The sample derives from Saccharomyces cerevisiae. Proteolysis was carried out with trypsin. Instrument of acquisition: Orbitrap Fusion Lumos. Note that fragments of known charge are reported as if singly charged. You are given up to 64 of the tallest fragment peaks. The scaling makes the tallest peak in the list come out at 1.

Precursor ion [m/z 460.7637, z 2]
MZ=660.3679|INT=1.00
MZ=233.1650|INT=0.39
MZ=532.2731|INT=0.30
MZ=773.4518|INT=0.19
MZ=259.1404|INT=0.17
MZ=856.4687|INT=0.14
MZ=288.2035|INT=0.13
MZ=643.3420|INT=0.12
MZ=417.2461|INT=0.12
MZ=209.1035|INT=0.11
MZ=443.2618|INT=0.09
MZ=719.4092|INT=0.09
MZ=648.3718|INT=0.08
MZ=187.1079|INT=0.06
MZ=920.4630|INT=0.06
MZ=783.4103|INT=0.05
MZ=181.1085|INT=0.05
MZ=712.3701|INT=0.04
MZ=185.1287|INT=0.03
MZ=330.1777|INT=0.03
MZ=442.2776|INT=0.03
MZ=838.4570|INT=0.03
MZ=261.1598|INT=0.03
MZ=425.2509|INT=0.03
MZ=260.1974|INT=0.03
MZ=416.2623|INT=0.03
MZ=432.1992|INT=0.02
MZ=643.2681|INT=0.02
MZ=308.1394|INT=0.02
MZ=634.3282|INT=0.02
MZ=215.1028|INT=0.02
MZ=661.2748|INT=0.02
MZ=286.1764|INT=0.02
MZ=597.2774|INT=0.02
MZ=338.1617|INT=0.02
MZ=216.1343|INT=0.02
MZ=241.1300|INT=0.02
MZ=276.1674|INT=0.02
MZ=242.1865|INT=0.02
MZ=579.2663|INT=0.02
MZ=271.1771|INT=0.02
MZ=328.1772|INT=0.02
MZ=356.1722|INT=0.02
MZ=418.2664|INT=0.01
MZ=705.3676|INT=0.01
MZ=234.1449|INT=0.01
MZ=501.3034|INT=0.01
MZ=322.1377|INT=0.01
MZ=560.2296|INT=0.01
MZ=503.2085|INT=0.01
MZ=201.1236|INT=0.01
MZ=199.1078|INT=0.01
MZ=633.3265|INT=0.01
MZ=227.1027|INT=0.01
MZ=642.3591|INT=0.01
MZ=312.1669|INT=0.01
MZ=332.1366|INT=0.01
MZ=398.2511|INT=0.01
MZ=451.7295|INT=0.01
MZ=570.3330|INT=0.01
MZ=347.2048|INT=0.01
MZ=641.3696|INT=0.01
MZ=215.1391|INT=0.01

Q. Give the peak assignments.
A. y2 = 288.20; y3 = 417.25; y4 = 532.27; y5 = 660.37; y6 = 773.45; b2 = 261.16; b5 = 633.33; y2-NH3 = 271.18; y5-H2O = 642.36; y5-NH3 = 643.34; a2 = 233.17; int. IK = 242.19

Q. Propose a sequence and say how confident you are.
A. FIKDELR [99%]

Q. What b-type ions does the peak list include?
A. b2 and b5.

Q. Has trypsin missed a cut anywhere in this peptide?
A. 1, after K3.